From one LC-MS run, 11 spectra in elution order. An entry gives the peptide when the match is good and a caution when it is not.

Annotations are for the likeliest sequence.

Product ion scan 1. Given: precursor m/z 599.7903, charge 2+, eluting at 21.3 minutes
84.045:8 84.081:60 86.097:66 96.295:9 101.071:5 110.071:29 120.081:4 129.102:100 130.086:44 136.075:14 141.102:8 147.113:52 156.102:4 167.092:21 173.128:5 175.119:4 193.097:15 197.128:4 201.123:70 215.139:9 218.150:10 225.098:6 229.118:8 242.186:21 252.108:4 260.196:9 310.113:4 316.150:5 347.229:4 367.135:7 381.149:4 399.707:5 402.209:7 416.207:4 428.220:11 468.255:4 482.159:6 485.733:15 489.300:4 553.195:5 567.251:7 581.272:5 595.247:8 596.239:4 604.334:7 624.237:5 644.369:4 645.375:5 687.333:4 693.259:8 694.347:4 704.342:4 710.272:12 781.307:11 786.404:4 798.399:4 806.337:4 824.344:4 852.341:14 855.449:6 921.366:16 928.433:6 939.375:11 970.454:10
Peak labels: y1 147.113 | y2 260.196 | y3 347.229 | y5 489.300 | y6 604.334 | y7 798.399 | y7^2 399.707 | y8^2 428.220 | y9 970.454 | y9^2 485.733 | b2 229.118 | b5 595.247 | b6 710.272 | b7 781.307 | b8 852.341 | b9 939.375 | y1-H2O 129.102 | y1-NH3 130.086 | y2-H2O 242.186 | b9-H2O 921.366 | a2 201.123 | a3 316.150 | a5 567.251 | int. GH[Carbamidomethyl] 252.108 | int. H[Carbamidomethyl]D 310.113 | int. DGH[Carbamidomethyl] 367.135 | int. H[Carbamidomethyl]DA 381.149 | int. DGH[Carbamidomethyl]D 482.159 | imm(K-NH3) 84.081 | imm(L/I) 86.097 | imm(H) 110.071
Top hit: DIDGH[Carbamidomethyl]DAASIK (medium, 75%)
Measured neutral mass: 1197.566 Da

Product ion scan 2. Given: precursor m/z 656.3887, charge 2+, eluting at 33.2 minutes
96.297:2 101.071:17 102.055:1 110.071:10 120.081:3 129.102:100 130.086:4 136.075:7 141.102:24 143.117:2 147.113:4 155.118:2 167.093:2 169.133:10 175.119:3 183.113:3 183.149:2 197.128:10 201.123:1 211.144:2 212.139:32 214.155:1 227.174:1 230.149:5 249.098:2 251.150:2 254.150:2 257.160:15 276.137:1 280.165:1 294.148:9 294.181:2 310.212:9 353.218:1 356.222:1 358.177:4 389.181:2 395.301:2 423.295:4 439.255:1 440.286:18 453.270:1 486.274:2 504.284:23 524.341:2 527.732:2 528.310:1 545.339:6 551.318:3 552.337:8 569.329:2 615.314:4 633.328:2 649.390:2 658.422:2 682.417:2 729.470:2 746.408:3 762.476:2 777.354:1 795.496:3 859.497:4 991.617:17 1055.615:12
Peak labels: y1 147.113 | y2 294.148 | y4 504.284 | y5 633.328 | y6 746.408 | y7 859.497 | y9 1055.615 | y9^2 528.310 | b2 257.160 | b8^2 453.270 | y1-H2O 129.102 | y1-NH3 130.086 | y2-CH4SO 230.149 | y2-H2O 276.137 | y4-CH4SO 440.286 | y4-H2O 486.274 | y5-CH4SO 569.329 | y5-H2O 615.314 | y6-CH4SO 682.417 | y7-CH4SO 795.496 | y9-CH4SO 991.617 | a1 101.071 | int. PVL 310.212 | int. PIM[Oxidation] 358.177 | int. PVLL 423.295 | int. PVLLE 552.337 | int. PVLLEP 649.390 | imm(E) 102.055
Top hit: [Carbamidomethyl]-AKPVLLEPIM[Oxidation]K (medium, 70%)
Measured neutral mass: 1310.763 Da

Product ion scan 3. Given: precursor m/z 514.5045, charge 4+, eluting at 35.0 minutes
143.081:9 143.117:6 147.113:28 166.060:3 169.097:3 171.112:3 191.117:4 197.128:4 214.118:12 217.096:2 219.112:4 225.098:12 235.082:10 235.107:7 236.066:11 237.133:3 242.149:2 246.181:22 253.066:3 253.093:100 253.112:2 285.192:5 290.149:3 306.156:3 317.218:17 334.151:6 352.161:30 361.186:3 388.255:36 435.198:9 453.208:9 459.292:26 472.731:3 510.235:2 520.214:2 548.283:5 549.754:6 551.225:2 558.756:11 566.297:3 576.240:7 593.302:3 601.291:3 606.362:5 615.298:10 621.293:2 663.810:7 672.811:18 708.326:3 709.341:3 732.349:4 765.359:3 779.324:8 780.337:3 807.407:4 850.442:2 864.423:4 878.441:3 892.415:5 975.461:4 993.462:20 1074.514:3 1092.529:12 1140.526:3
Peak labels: -
Top hit: no confident match
Measured neutral mass: 2053.989 Da

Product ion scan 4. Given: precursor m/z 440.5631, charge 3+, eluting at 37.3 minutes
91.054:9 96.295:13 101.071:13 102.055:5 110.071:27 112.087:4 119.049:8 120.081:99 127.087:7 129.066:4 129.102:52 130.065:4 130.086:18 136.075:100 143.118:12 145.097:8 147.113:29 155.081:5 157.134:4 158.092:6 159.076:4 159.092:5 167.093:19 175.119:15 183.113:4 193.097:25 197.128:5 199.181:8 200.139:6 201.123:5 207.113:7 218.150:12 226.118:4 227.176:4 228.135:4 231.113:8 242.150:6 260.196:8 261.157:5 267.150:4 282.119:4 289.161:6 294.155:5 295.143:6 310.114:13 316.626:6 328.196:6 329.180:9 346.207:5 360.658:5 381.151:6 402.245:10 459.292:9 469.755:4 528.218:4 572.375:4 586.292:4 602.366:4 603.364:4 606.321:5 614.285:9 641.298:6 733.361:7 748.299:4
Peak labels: y1 147.113 | y2 218.150 | y3 346.207 | y4 459.292 | y5 572.375 | b6 748.299 | y1-H2O 129.102 | y1-NH3 130.086 | y2-H2O 200.139 | y2-NH3 201.123 | y3-H2O 328.196 | y3-NH3 329.180 | int. LL-CO 199.181 | int. LL 227.176 | int. LQ 242.150 | int. FL 261.157 | imm(Q) 101.071 | imm(H) 110.071 | imm(F) 120.081 | imm(Y) 136.075
Top hit: [Carbamidomethyl]-GYDHAFLLQAK (low, 55%); GYDH[Carbamidomethyl]AFLLQAK (very low, 20%)
Measured neutral mass: 1318.667 Da

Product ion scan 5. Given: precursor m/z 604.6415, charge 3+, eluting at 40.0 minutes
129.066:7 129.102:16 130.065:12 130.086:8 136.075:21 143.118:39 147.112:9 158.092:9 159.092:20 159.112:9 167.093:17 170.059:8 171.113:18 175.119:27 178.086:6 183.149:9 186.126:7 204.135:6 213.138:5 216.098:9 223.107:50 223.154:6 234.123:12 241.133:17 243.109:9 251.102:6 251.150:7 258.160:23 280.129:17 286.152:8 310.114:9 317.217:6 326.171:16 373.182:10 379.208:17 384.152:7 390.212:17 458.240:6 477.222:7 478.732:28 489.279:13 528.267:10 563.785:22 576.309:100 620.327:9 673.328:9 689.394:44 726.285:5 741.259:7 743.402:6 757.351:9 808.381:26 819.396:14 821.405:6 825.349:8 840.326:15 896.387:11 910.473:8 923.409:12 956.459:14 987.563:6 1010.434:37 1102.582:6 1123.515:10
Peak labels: y1 175.119 | y3 390.212 | y4 489.279 | y5 576.309 | y6 689.394 | y9 987.563 | y10 1102.582 | y11^2 620.327 | y14^2 821.405 | b2 171.113 | b4 458.240 | b7 825.349 | b8 896.387 | b9 1010.434 | b10 1123.515 | b15^2 819.396 | y1-NH3 158.092 | y2-NH3 286.152 | y3-NH3 373.182 | a2 143.118 | int. SQ 216.098
Top hit: AVVM[Carbamidomethyl]DHDANIISVSQR (low, 45%); AVVMD[Carbamidomethyl]HDANIISVSQR (very low, 15%); AVVMDH[Carbamidomethyl]DANIISVSQR (very low, 10%)
Measured neutral mass: 1810.903 Da

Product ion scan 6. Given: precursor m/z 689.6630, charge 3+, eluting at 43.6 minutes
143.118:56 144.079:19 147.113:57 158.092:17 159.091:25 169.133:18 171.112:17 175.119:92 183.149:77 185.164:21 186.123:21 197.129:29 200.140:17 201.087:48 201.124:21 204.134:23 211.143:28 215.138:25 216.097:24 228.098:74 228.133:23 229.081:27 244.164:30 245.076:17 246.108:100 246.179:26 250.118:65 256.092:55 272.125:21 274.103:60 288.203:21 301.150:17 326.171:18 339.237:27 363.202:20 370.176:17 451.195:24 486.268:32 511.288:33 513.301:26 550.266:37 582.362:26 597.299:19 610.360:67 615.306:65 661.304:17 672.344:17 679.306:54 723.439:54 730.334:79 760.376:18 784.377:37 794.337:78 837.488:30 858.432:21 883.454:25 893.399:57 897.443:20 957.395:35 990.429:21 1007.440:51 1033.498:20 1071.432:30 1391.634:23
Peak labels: y1 175.119 | y3 451.195 | y4 550.266 | y5 679.306 | y6 794.337 | y7 957.395 | y8 1071.432 | y15^2 897.443 | b2 274.103 | b7 784.377 | b8 883.454 | y1-NH3 158.092 | y4-CH4SO 486.268 | y5-CH4SO 615.306 | y5-H2O 661.304 | y6-CH4SO 730.334 | y7-CH4SO 893.399 | y8-CH4SO 1007.440 | y12-CH4SO 1391.634 | b2-H2O 256.092 | b6-H2O^2 326.171 | a2 246.108 | int. GDV 272.125 | int. KGD 301.150 | int. PIK 339.237 | int. PIKGD 511.288 | int. PIKGDV 610.360
Top hit: [Carbamidomethyl]-SEPIKGDVLNYDEVM[Oxidation]ER (medium, 70%)
Measured neutral mass: 2065.967 Da

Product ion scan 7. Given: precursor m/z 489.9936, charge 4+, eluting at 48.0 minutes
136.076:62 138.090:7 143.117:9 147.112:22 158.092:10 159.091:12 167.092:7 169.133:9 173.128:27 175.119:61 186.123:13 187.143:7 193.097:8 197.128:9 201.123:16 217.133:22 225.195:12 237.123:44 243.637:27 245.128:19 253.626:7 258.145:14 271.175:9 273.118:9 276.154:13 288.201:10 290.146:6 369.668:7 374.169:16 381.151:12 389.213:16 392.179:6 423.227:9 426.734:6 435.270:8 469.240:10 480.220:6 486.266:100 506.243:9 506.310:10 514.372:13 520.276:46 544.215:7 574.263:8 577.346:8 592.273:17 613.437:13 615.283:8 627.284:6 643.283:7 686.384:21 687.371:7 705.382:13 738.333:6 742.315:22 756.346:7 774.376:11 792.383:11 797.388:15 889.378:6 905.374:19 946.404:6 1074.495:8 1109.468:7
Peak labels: y1 147.112 | y2 276.154 | y3 423.227 | y4 520.276 | y7^2 426.734 | y13^2 797.388 | b2 201.123 | y2-H2O 258.145 | a2 173.128 | int. PFE 374.169 | int. GEH[Carbamidomethyl] 381.151 | int. GEH[Carbamidomethyl]V 480.220 | int. YGEH[Carbamidomethyl] 544.215 | imm(Y) 136.076
Top hit: VTYGEH[Carbamidomethyl]VFDFGKPFEK (low, 60%); VTYGEHVFD[Carbamidomethyl]FGKPFEK (very low, 5%); VTYGE[Carbamidomethyl]HVFDFGKPFEK (very low, 5%)
Measured neutral mass: 1955.945 Da

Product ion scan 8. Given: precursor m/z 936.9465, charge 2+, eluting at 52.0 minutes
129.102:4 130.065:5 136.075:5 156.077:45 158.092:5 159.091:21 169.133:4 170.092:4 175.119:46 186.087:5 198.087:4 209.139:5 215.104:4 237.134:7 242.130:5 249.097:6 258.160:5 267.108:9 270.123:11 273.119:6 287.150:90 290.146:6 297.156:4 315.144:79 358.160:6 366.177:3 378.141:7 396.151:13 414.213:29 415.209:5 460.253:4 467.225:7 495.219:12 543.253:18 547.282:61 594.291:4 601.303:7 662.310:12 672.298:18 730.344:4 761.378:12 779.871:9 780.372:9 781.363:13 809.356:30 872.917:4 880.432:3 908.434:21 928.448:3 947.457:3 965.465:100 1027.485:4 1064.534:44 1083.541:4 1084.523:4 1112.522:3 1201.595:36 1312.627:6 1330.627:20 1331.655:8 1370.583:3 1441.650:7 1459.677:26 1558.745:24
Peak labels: y1 175.119 | y2 290.146 | y4 460.253 | y5 547.282 | y6 662.310 | y7 761.378 | y10 1064.534 | y11 1201.595 | y11^2 601.303 | y12 1330.627 | y13 1459.677 | y13^2 730.344 | y14 1558.745 | y14^2 779.871 | y15^2 872.917 | b2 315.144 | b3 414.213 | b4 543.253 | b5 672.298 | b6 809.356 | b7 908.434 | b9 1112.522 | y1-NH3 158.092 | y2-NH3 273.119 | y9-H2O 947.457 | y12-H2O 1312.627 | a2 287.150 | a6 781.363 | a7 880.432 | a9 1084.523 | int. HV-CO 209.139 | int. VD 215.104 | int. HV 237.134 | int. EH-H2O 249.097 | int. EH 267.108 | int. VEE 358.160 | int. EHV 366.177 | int. EEH-H2O 378.141 | int. EEH 396.151 | int. VEEH 495.219 | imm(W) 159.091 | y14^2 iso1 780.372
Top hit: [Carbamidomethyl]-AWVEEHVGFVDSAVDR (fairly high, 90%)
Theoretical neutral mass: 1871.8802 Da | Share of listed intensity explained: 75% | Backbone bonds with an ion: 13 of 15 | Measured neutral mass: 1871.878 Da | Order taken from the database: G8-F9, A13-V14

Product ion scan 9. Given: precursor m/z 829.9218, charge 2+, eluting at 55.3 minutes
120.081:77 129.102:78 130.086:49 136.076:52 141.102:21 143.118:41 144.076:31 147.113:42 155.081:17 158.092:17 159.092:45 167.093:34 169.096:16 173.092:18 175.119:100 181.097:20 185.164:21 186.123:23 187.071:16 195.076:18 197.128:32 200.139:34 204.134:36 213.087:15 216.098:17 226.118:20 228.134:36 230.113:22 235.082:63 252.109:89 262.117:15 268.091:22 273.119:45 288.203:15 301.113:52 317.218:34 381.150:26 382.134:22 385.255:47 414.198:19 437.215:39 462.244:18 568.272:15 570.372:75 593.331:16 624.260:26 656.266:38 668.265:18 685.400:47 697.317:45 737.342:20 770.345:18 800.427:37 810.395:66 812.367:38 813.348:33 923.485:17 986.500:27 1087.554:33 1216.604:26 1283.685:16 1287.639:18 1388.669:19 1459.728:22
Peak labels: y1 147.113 | y4 593.331 | b2 252.109 | b3 381.150 | b6 668.265 | y1-H2O 129.102 | y1-NH3 130.086 | b2-NH3 235.082 | imm(F) 120.081
Top hit: NHETGELLATFE[Carbamidomethyl]LK (very low, 20%); NHETGELLATFELK[Carbamidomethyl] (very low, 10%)
Measured neutral mass: 1657.829 Da

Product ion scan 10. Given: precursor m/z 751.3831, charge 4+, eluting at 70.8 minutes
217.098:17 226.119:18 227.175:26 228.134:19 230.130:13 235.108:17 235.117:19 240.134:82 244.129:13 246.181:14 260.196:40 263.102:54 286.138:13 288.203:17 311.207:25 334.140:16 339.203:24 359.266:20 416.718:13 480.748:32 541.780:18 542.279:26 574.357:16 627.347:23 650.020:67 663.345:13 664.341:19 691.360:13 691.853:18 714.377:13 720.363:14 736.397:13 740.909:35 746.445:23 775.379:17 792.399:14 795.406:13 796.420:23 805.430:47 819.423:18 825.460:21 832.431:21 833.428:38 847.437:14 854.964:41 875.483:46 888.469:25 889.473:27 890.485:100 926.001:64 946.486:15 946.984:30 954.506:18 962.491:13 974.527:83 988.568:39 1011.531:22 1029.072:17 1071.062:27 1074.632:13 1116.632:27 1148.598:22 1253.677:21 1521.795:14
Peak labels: y2 288.203 | y6 825.460 | y7 1011.531 | y8 1148.598 | y11 1521.795 | y17^2 1071.062 | y17^3 714.377 | b2 263.102 | b3 334.140 | a2 235.108
Top hit: FDAWAATVPHTIGNPLYHWTH[Carbamidomethyl]LELR (very low, 35%)
Measured neutral mass: 3001.503 Da

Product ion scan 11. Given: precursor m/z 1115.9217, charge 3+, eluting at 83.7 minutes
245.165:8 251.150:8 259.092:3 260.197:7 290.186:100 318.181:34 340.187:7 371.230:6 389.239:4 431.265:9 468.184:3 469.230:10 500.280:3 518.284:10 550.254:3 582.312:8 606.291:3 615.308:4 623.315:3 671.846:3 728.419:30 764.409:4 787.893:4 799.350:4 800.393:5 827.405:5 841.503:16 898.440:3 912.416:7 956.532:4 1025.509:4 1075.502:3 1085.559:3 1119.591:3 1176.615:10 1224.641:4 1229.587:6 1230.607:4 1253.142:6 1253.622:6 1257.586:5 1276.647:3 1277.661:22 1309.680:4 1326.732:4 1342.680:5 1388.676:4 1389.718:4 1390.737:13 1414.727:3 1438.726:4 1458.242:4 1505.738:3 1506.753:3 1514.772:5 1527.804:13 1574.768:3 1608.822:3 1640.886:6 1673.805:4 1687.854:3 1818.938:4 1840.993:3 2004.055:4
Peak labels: y2 260.197 | y3 389.239 | y4 518.284 | y6 728.419 | y7 841.503 | y8 956.532 | y9 1119.591 | y10 1176.615 | y11 1277.661 | y12 1390.737 | y13 1527.804 | y13^2 764.409 | y14 1640.886 | y16 1840.993 | y17 2004.055 | y21^2 1224.641 | b7 827.405 | b8 898.440 | b11 1229.587 | b11^2 615.308 | b12 1342.680 | b12^2 671.846 | b13 1505.738 | b16 1818.938 | b19^2 1085.559 | b22^2 1253.142 | b23^2 1309.680 | b25^2 1414.727 | y3-H2O 371.230 | y4-H2O 500.280 | b10-NH3^2 550.254 | b11-H2O^2 606.291 | b14-H2O 1574.768 | b14-H2O^2 787.893 | b15-H2O 1687.854 | int. LH 251.150 | int. EE 259.092 | int. PLE 340.187 | int. PLEE 469.230 | int. PLEEL 582.312 | b13 iso1 1506.753
Top hit: [Acetyl]-FILSNGH[Oxidation]ASMLLYSLLHLTGYDLPLEELK (very low, 20%); [Acetyl]-FILSNGHASM[Oxidation]LLYSLLHLTGYDLPLEELK (very low, 15%)
Measured neutral mass: 3344.743 Da

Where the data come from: This one is from Escherichia coli. Digestion protease: trypsin. Instrument used: Q Exactive. Fragmentation used: HCD.